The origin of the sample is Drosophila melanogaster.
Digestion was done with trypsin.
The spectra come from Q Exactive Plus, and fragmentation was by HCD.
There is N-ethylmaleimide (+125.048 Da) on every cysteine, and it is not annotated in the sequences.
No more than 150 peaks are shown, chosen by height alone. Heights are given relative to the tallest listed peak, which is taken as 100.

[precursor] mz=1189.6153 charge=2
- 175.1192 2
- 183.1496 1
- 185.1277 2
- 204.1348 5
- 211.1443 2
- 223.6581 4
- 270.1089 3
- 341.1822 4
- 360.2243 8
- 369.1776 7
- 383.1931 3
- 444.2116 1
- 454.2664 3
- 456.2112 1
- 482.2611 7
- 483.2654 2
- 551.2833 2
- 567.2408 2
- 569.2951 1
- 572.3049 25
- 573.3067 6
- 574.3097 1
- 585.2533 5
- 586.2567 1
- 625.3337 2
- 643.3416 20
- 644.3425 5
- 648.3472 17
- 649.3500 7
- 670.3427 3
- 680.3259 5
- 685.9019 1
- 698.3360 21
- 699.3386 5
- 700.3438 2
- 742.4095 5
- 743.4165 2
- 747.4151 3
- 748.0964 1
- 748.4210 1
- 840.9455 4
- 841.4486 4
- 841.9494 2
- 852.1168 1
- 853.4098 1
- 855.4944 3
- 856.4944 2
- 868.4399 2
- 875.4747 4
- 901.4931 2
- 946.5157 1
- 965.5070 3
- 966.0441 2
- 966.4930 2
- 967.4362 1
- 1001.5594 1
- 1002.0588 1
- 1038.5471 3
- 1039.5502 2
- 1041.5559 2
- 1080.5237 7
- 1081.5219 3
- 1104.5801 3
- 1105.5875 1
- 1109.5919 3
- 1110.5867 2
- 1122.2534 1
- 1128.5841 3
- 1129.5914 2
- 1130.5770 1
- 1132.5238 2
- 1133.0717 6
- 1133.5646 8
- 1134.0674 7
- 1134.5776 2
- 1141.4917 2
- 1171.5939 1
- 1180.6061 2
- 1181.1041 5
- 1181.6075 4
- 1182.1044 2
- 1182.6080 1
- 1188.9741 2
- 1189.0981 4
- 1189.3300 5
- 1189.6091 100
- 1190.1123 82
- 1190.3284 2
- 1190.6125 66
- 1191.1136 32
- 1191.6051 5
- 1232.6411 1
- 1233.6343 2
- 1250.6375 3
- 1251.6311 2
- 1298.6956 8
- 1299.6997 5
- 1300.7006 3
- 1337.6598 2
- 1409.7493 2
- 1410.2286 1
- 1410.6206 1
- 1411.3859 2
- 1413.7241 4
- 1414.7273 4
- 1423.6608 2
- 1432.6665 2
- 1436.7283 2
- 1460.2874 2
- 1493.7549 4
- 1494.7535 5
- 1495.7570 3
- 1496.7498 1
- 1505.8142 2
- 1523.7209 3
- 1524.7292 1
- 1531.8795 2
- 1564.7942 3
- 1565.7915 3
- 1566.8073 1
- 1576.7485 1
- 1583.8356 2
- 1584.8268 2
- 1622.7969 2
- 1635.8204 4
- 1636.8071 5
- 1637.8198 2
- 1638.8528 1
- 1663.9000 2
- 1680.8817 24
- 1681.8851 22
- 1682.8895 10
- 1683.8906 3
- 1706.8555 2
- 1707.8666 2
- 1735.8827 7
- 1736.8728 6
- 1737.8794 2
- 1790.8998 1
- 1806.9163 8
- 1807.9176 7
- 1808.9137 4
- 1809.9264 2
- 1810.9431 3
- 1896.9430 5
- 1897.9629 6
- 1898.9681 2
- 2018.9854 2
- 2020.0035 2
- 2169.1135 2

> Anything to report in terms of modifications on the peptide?
Nope.

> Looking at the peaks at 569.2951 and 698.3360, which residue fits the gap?
The difference is 129.0409, which corresponds to glutamate (E), residue mass 129.0426.

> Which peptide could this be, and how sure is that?
IPGDVSEPGLDGLSGELVAPDGVGK
Confidence in the match: 99%

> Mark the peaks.
precursor²⁺: 1189.6091
precursor²⁺ M+1: 1190.1123
precursor²⁺ M+2: 1190.6125
precursor²⁺ M+3: 1191.1136
y6: 572.3049
y18: 1680.8817
y18 M+1: 1681.8851
b7: 698.3360
y7: 643.3416
y18 M+2: 1682.8895
y4: 360.2243
y14: 1298.6956
y24²⁺ M+1: 1133.5646
b19: 1806.9163
internal-PGDV: 369.1776
b11: 1080.5237
b5: 482.2611
b18: 1735.8827
y24²⁺ M+2: 1134.0674
b19 M+1: 1807.9176
y6 M+1: 573.3067
y24²⁺: 1133.0717
b18 M+1: 1736.8728
b7 M+1: 699.3386
precursor-NH3²⁺: 1181.1041
y20: 1896.9430
b7-H2O: 680.3259
y2: 204.1348
y14 M+1: 1299.6997
y8: 742.4095
y7 M+1: 644.3425
b17: 1636.8071
internal-PGDVSE: 585.2533
b19 M+2: 1808.9137
y18²⁺ M+1: 841.4486
y15: 1413.7241
y15 M+1: 1414.7273
y18²⁺: 840.9455
precursor-NH3²⁺ M+1: 1181.6075
a7: 670.3427
y9: 855.4944
b11 M+1: 1081.5219
internal-PGD: 270.1089
y12: 1128.5841
b4: 383.1931
b13: 1250.6375
a5: 454.2664
y14 M+2: 1300.7006
y18 M+3: 1683.8906
b16: 1523.7209
b21 M+1: 2020.0035
precursor-H2O²⁺: 1180.6061
y17: 1583.8356
precursor-NH3²⁺ M+2: 1182.1044
b19 M+3: 1809.9264
b5 M+1: 483.2654
y9 M+1: 856.4944
y18²⁺ M+2: 841.9494
b13 M+1: 1251.6311
b7 M+2: 700.3438
y8 M+1: 743.4165
b18 M+2: 1737.8794
b6-H2O: 551.2833
y24²⁺ M+3: 1134.5776
b21: 2018.9854
b17 M+1: 1637.8198
y17 M+1: 1584.8268
b2: 211.1443
y11: 1041.5559
y12 M+1: 1129.5914
y7-H2O: 625.3337
b14: 1337.6598
a2: 183.1496
internal-PGDVSE M+1: 586.2567
precursor-NH3²⁺ M+3: 1182.6080
b16 M+1: 1524.7292
b6: 569.2951
y6 M+2: 574.3097
internal-PGDVS: 456.2112

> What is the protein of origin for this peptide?
6-phosphofructo 2-kinase/fructose 2,6-bisphosphatase long form (Pfrx, Q9VWH7), residues 667 to 691.

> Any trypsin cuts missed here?
Zero missed sites.

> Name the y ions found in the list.
y2, y4, y6, y7, y8, y9, y11, y12, y14, y15, y17, y18, y20 and y24.

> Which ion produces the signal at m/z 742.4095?
m/z 742.4095 corresponds to y8, i.e. the last 8 residues (VAPDGVGK), charge 1+.